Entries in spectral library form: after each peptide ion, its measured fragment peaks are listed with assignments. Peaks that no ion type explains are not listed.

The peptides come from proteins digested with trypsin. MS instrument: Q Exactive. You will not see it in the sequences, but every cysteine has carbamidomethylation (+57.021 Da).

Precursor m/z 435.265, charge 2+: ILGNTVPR
112.088 4 imm. R-NH3
158.092 3 y1-NH3
172.072 4 int GN
175.119 15 y1
199.181 40 a2
227.176 7 b2
255.109 7 int GNT-H2O
255.146 23 y2-NH3
272.172 13 y2
273.119 6 int GNT
371.243 5 y3
472.287 3 y4
569.309 4 y5-NH3
626.333 5 y6-NH3
643.353 100 y6
756.434 47 y7
Confidence: 0.99

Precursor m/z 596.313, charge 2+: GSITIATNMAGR
112.087 3 imm. R-NH3
145.061 4 b2
158.093 11 y1-NH3
175.119 13 y1
187.144 33 int IT-CO
197.129 16 int IT-H2O
215.115 3 y2-NH3
215.139 19 int IT
216.098 6 int TN
240.135 21 b3-H2O
258.144 6 b3
287.134 6 int ATN
303.176 6 y3
341.182 29 b4-H2O
347.139 3 int TNM
359.192 18 b4
434.219 7 y4
531.235 4 y5-NH3
548.259 9 y5
649.310 33 y6
702.331 7 y7-H2O
720.345 100 y7
833.433 31 y8
934.473 44 y9
Confidence: 0.99